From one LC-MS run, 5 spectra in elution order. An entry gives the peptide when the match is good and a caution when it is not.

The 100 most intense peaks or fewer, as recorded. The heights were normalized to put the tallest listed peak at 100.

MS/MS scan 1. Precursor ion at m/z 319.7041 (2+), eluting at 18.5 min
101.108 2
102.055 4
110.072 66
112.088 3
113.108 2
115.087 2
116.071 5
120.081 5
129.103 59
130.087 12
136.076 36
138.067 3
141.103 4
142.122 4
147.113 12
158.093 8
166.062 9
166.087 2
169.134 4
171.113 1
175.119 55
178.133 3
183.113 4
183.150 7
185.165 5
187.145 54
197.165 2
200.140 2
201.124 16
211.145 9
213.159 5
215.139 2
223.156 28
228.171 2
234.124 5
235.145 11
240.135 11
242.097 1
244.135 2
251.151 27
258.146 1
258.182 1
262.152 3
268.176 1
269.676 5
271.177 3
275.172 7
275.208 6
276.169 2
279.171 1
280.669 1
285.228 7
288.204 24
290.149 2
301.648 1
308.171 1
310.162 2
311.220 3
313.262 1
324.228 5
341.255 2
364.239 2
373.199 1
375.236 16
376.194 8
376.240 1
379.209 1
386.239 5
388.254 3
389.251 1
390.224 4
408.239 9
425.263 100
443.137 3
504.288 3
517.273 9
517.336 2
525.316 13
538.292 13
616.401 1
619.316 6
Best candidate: none found

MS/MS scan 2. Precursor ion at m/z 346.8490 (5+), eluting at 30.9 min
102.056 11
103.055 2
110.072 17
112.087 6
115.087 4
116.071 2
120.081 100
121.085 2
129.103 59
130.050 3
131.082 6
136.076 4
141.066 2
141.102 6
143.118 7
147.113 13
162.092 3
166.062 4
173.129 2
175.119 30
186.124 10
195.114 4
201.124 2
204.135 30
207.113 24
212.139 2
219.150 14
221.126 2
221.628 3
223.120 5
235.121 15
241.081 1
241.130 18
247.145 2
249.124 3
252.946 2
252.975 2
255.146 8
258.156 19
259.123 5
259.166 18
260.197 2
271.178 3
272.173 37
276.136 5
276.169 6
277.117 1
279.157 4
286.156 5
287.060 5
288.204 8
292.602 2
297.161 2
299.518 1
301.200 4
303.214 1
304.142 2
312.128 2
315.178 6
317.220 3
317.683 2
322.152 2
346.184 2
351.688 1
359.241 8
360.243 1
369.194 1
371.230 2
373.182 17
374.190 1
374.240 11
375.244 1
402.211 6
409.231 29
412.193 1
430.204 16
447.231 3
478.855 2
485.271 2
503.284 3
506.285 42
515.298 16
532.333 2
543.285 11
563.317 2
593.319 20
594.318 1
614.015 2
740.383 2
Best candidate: no peptide assigned

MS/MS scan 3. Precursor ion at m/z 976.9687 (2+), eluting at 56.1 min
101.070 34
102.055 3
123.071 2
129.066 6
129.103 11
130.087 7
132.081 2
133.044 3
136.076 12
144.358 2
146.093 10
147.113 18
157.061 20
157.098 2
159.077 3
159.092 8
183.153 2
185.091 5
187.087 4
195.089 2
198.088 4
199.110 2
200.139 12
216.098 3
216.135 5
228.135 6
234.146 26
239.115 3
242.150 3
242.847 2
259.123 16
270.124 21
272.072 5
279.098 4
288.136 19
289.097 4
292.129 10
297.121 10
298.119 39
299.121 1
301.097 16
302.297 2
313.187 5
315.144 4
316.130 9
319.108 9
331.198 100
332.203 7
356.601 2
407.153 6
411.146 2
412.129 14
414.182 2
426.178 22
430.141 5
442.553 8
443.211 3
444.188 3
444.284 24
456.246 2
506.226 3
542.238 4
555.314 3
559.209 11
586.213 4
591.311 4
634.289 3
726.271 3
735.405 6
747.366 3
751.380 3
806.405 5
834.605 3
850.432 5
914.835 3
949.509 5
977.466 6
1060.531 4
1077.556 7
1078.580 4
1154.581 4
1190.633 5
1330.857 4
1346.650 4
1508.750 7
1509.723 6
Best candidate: not identified
Some peaks fit a peptide that may have been co-isolated: EWQC[Carbamidomethyl]GTIQVDYQLPSK (2+, m/z 976.47): y1 = 147.113 | y2 = 234.146 | b2 = 316.130 | y3 = 331.198 | b3 = 444.188 | y4 = 444.284 | y6 = 735.405 | y7 = 850.432 | y9 = 1077.556 | y13 = 1508.750

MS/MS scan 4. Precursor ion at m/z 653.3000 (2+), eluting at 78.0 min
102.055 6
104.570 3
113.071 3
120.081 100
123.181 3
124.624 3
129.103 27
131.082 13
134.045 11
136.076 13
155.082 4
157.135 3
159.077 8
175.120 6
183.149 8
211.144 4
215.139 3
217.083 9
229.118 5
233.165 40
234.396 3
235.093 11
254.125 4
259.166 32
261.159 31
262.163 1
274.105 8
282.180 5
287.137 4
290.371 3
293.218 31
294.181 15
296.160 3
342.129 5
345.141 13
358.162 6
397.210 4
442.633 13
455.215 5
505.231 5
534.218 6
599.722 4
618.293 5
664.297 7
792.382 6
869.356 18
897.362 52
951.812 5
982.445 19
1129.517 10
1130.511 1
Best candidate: none found

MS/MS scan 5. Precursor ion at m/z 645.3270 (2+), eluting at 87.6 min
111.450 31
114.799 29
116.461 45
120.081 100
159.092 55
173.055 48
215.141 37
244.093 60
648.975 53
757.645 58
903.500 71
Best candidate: no confident match

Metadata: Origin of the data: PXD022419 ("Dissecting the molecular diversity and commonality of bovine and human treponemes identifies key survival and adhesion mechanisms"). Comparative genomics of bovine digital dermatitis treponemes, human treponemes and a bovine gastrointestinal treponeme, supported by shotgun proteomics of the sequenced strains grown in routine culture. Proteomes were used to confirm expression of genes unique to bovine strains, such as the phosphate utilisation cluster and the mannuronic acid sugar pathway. Recorded for this sample: material: cell pellet. Cleaved with trypsin. Mass spectrometer used: Q Exactive.